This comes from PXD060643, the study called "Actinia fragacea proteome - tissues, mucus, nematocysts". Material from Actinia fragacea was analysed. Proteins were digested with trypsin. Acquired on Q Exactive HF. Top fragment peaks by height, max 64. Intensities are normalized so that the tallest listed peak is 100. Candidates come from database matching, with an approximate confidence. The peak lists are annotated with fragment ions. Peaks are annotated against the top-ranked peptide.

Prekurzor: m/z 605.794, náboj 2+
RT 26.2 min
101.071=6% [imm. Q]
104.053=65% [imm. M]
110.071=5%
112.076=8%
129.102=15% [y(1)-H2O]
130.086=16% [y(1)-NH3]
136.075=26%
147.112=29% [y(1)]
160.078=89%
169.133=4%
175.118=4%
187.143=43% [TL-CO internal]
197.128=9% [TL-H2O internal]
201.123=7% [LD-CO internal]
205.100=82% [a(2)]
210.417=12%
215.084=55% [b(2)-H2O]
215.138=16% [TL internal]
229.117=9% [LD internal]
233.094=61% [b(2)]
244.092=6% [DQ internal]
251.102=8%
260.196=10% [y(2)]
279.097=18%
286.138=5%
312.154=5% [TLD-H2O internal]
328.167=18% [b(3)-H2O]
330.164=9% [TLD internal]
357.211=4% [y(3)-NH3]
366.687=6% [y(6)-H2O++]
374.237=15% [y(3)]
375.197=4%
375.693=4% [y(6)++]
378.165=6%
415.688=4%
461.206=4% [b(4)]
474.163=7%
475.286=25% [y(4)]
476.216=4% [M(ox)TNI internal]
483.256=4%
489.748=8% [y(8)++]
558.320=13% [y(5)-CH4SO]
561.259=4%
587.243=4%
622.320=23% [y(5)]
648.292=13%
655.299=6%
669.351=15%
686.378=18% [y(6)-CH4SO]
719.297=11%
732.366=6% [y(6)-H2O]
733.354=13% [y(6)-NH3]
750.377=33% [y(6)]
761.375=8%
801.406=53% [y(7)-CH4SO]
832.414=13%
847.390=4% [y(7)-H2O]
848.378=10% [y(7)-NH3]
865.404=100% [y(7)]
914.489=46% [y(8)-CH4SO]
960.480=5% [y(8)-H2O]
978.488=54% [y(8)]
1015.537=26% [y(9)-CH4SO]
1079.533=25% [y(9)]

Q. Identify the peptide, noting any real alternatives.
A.
  MTLDQM(ox)TNIK: almost certain, 99%

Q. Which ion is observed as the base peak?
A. The peak at m/z 865.404 is the ion y(7), which here means the last 7 residues (DQMTNIK), charge 1+.

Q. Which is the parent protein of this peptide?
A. Uncharacterized protein LOC116295620 isoform X1 (LOC116295620, A0A6P8I381, Actinia tenebrosa), residues 164 to 173; number of other genes with the same peptide: 1.

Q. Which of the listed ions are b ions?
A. b2 and b4.